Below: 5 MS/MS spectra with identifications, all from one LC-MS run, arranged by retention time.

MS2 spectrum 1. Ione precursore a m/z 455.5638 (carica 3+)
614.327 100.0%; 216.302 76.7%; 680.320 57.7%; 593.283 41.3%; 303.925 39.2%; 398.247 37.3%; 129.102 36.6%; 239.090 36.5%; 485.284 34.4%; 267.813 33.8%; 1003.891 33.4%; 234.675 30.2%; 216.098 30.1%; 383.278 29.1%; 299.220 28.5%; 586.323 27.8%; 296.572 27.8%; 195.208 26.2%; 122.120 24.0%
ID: RAVASEASSQSSGK [good, 90%]
Mods: none; Elemental formula: C53H93N19O23; Share of listed intensity explained: 45%; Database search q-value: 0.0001; Order not fixed by the main ion series: R1-A4, S9-K14
Peak annotations:
614.327 100.0% [b_6]; 216.302 76.7% [?]; 680.320 57.7% [y_7]; 593.283 41.3% [y_6]; 303.925 39.2% [?]; 398.247 37.3% [b_4]; 129.102 36.6% [y_1-18]; 239.090 36.5% [?]; 485.284 34.4% [b_5]; 267.813 33.8% [?]; 1003.891 33.4% [?]; 234.675 30.2% [?]; 216.098 30.1% [?]; 383.278 29.1% [?]; 299.220 28.5% [a_3]; 586.323 27.8% [?]; 296.572 27.8% [?]; 195.208 26.2% [?]; 122.120 24.0% [?]

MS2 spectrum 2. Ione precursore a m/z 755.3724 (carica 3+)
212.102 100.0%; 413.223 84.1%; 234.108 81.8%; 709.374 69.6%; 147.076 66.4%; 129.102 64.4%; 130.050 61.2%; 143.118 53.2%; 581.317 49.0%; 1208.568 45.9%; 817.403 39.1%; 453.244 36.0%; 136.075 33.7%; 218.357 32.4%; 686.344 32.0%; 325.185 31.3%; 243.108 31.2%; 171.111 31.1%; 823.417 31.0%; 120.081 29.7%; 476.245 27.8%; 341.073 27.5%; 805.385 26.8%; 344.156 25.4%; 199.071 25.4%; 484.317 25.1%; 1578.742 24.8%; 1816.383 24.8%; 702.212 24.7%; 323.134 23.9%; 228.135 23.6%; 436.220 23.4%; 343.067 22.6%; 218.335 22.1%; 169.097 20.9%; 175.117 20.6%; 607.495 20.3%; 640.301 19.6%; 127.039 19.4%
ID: RAANPAQNQAEGLAGEPNLQSQ [good, 90%]
Mods: none; Elemental formula: C92H150N32O35; Share of listed intensity explained: 64%; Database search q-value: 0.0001; Order not fixed by the main ion series: R1-N4, P5-A6, A10-G12, L13-E16, P17-Q20
Peak annotations:
212.102 100.0% [int NP]; 413.223 84.1% [b_4]; 234.108 81.8% [y_2]; 709.374 69.6% [b_7]; 147.076 66.4% [y_1]; 129.102 64.4% [?]; 130.050 61.2% [y_1-17]; 143.118 53.2% [int GL-28]; 581.317 49.0% [b_6]; 1208.568 45.9% [b_12]; 817.403 39.1% [?]; 453.244 36.0% [int PNLQ]; 136.075 33.7% [?]; 218.357 32.4% [?]; 686.344 32.0% [y_6]; 325.185 31.3% [int PNL]; 243.108 31.2% [int QN]; 171.111 31.1% [int GL]; 823.417 31.0% [b_8]; 120.081 29.7% [?]; 476.245 27.8% [b_9^2+]; 341.073 27.5% [?]; 805.385 26.8% [?]; 344.156 25.4% [y_3-18]; 199.071 25.4% [?]; 484.317 25.1% [?]; 1578.742 24.8% [b_16]; 1816.383 24.8% [?]; 702.212 24.7% [?]; 323.134 23.9% [?]; 228.135 23.6% [int NL]; 436.220 23.4% [?]; 343.067 22.6% [?]; 218.335 22.1% [?]; 169.097 20.9% [int PA]; 175.117 20.6% [?]; 607.495 20.3% [?]; 640.301 19.6% [?]; 127.039 19.4% [?]

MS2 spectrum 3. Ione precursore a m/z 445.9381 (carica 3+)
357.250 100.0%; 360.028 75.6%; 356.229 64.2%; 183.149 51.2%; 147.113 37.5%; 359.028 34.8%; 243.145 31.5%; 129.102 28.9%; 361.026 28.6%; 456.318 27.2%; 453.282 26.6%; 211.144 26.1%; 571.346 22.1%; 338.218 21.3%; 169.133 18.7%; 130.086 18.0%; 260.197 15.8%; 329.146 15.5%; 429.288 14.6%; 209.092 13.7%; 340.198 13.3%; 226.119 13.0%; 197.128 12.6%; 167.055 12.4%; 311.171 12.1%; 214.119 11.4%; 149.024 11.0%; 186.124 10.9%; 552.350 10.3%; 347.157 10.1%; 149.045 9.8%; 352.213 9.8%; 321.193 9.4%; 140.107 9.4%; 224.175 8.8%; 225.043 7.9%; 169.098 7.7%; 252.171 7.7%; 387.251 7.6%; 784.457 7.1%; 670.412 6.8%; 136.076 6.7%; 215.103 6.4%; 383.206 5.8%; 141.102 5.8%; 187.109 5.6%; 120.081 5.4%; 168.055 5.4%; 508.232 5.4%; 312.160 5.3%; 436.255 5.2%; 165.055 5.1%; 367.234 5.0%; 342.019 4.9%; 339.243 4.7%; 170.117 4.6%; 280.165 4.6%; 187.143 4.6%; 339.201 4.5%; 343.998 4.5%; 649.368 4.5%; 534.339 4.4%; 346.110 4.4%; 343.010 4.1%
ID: NKIPVNVDVPIK [firm, 99%]
Mods: none; Elemental formula: C61H106N16O17; Share of listed intensity explained: 62%; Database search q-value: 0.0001; Order not fixed by the main ion series: N1-K2
Peak annotations:
357.250 100.0% [y_3]; 360.028 75.6% [?]; 356.229 64.2% [b_3]; 183.149 51.2% [int IP-28]; 147.113 37.5% [y_1]; 359.028 34.8% [?]; 243.145 31.5% [b_2]; 129.102 28.9% [y_1-18]; 361.026 28.6% [?]; 456.318 27.2% [y_4]; 453.282 26.6% [b_4]; 211.144 26.1% [int IP]; 571.346 22.1% [y_5]; 338.218 21.3% [b_3-18]; 169.133 18.7% [int PV-28]; 130.086 18.0% [y_1-17]; 260.197 15.8% [y_2]; 329.146 15.5% [int NVD]; 429.288 14.6% [?]; 209.092 13.7% [?]; 340.198 13.3% [?]; 226.119 13.0% [b_2-17]; 197.128 12.6% [int PV]; 167.055 12.4% [?]; 311.171 12.1% [int PVN]; 214.119 11.4% [int VN]; 149.024 11.0% [?]; 186.124 10.9% [int VN-28]; 552.350 10.3% [b_5]; 347.157 10.1% [?]; 149.045 9.8% [?]; 352.213 9.8% [?]; 321.193 9.4% [?]; 140.107 9.4% [?]; 224.175 8.8% [?]; 225.043 7.9% [?]; 169.098 7.7% [?]; 252.171 7.7% [?]; 387.251 7.6% [?]; 784.457 7.1% [y_7]; 670.412 6.8% [y_6]; 136.076 6.7% [?]; 215.103 6.4% [int VD]; 383.206 5.8% [?]; 141.102 5.8% [?]; 187.109 5.6% [int VD-28]; 120.081 5.4% [?]; 168.055 5.4% [?]; 508.232 5.4% [?]; 312.160 5.3% [?]; 436.255 5.2% [b_4-17]; 165.055 5.1% [?]; 367.234 5.0% [?]; 342.019 4.9% [?]; 339.243 4.7% [?]; 170.117 4.6% [?]; 280.165 4.6% [?]; 187.143 4.6% [?]; 339.201 4.5% [b_3-17]; 343.998 4.5% [?]; 649.368 4.5% [b_6-17]; 534.339 4.4% [b_5-18]; 346.110 4.4% [?]; 343.010 4.1% [?]

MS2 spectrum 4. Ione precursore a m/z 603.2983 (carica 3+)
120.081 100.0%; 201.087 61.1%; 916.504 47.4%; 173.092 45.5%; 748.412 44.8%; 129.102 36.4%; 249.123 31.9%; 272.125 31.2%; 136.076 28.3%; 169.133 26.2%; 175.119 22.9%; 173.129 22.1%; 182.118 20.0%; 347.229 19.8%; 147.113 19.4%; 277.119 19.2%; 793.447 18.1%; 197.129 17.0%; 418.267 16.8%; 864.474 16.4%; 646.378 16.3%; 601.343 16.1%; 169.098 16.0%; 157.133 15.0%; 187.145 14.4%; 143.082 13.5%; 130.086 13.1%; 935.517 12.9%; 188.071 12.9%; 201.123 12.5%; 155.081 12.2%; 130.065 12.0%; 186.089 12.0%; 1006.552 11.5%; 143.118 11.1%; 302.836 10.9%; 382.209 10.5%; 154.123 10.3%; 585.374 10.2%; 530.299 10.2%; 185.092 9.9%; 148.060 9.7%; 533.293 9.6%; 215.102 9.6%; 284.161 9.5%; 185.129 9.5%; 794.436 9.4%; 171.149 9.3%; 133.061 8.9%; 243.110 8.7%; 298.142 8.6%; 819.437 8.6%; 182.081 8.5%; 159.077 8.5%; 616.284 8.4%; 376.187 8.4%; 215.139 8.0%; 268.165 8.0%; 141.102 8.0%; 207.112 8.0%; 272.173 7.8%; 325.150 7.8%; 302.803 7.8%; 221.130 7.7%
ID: FESPVANM(ox)PAFANQLR [good, 90%]
Mods: oxidation on M8; Elemental formula: C80H122N22O24S; Share of listed intensity explained: 29%; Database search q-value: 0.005; Order not fixed by the main ion series: F1-E2, S3-M8, P9-A10, N13-L15
Peak annotations:
120.081 100.0% [Imm-F]; 201.087 61.1% [?]; 916.504 47.4% [y_8]; 173.092 45.5% [?]; 748.412 44.8% [y_6]; 129.102 36.4% [?]; 249.123 31.9% [a_2]; 272.125 31.2% [?]; 136.076 28.3% [?]; 169.133 26.2% [?]; 175.119 22.9% [y_1]; 173.129 22.1% [?]; 182.118 20.0% [?]; 347.229 19.8% [?]; 147.113 19.4% [?]; 277.119 19.2% [b_2]; 793.447 18.1% [?]; 197.129 17.0% [?]; 418.267 16.8% [?]; 864.474 16.4% [?]; 646.378 16.3% [?]; 601.343 16.1% [y_5]; 169.098 16.0% [?]; 157.133 15.0% [?]; 187.145 14.4% [?]; 143.082 13.5% [?]; 130.086 13.1% [?]; 935.517 12.9% [?]; 188.071 12.9% [?]; 201.123 12.5% [?]; 155.081 12.2% [?]; 130.065 12.0% [?]; 186.089 12.0% [?]; 1006.552 11.5% [?]; 143.118 11.1% [?]; 302.836 10.9% [?]; 382.209 10.5% [int PVAN]; 154.123 10.3% [?]; 585.374 10.2% [?]; 530.299 10.2% [y_4]; 185.092 9.9% [?]; 148.060 9.7% [?]; 533.293 9.6% [?]; 215.102 9.6% [?]; 284.161 9.5% [int SPV]; 185.129 9.5% [?]; 794.436 9.4% [?]; 171.149 9.3% [?]; 133.061 8.9% [?]; 243.110 8.7% [?]; 298.142 8.6% [?]; 819.437 8.6% [?]; 182.081 8.5% [?]; 159.077 8.5% [?]; 616.284 8.4% [?]; 376.187 8.4% [?]; 215.139 8.0% [?]; 268.165 8.0% [int PVA]; 141.102 8.0% [?]; 207.112 8.0% [?]; 272.173 7.8% [?]; 325.150 7.8% [?]; 302.803 7.8% [?]; 221.130 7.7% [?]

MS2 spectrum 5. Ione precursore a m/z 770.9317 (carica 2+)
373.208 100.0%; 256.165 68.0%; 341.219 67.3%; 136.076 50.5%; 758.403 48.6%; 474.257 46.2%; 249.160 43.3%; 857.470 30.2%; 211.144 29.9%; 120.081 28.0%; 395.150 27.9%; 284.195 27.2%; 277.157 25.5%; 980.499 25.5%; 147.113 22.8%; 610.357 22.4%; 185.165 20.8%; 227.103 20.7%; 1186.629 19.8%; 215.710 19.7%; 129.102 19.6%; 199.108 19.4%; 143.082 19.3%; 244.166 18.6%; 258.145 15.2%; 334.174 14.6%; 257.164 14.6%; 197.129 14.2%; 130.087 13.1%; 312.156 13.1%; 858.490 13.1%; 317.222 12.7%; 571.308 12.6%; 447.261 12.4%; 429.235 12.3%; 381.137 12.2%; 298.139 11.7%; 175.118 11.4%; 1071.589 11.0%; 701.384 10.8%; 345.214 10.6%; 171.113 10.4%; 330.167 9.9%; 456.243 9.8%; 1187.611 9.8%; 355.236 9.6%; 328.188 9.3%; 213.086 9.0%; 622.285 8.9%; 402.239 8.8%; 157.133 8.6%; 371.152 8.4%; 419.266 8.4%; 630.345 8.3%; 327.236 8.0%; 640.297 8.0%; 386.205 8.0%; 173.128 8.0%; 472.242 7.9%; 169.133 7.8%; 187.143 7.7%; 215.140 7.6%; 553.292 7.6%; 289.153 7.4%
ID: AALVDTLVGAGVTPEK [firm, 99%]
Mods: none; Elemental formula: C68H117N17O23; Share of listed intensity explained: 49%; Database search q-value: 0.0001; Order not fixed by the main ion series: D5-T6, G11-V12, P14-E15
Peak annotations:
373.208 100.0% [y_3]; 256.165 68.0% [b_3]; 341.219 67.3% [int LVGA]; 136.076 50.5% [?]; 758.403 48.6% [y_8]; 474.257 46.2% [y_4]; 249.160 43.3% [?]; 857.470 30.2% [y_9]; 211.144 29.9% [?]; 120.081 28.0% [?]; 395.150 27.9% [?]; 284.195 27.2% [int ALV]; 277.157 25.5% [?]; 980.499 25.5% [?]; 147.113 22.8% [y_1]; 610.357 22.4% [?]; 185.165 20.8% [?]; 227.103 20.7% [?]; 1186.629 19.8% [y_12]; 215.710 19.7% [?]; 129.102 19.6% [y_1-18]; 199.108 19.4% [?]; 143.082 19.3% [b_2]; 244.166 18.6% [?]; 258.145 15.2% [y_2-18]; 334.174 14.6% [?]; 257.164 14.6% [?]; 197.129 14.2% [?]; 130.087 13.1% [y_1-17]; 312.156 13.1% [int DTL-18]; 858.490 13.1% [?]; 317.222 12.7% [?]; 571.308 12.6% [b_6]; 447.261 12.4% [?]; 429.235 12.3% [y_9^2+]; 381.137 12.2% [?]; 298.139 11.7% [?]; 175.118 11.4% [?]; 1071.589 11.0% [?]; 701.384 10.8% [y_7]; 345.214 10.6% [?]; 171.113 10.4% [?]; 330.167 9.9% [int DTL]; 456.243 9.8% [y_4-18]; 1187.611 9.8% [?]; 355.236 9.6% [b_4]; 328.188 9.3% [int LVD]; 213.086 9.0% [?]; 622.285 8.9% [?]; 402.239 8.8% [?]; 157.133 8.6% [?]; 371.152 8.4% [?]; 419.266 8.4% [?]; 630.345 8.3% [y_6]; 327.236 8.0% [a_4]; 640.297 8.0% [?]; 386.205 8.0% [?]; 173.128 8.0% [?]; 472.242 7.9% [?]; 169.133 7.8% [?]; 187.143 7.7% [?]; 215.140 7.6% [?]; 553.292 7.6% [b_6-18]; 289.153 7.4% [?]

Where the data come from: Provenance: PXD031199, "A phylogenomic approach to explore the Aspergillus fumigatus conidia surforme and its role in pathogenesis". Recorded for this sample: material: conidial surface peptides (trypsin shaving); medium: potato dextrose agar. Protease used: trypsin. The spectra were recorded on Q Exactive HF.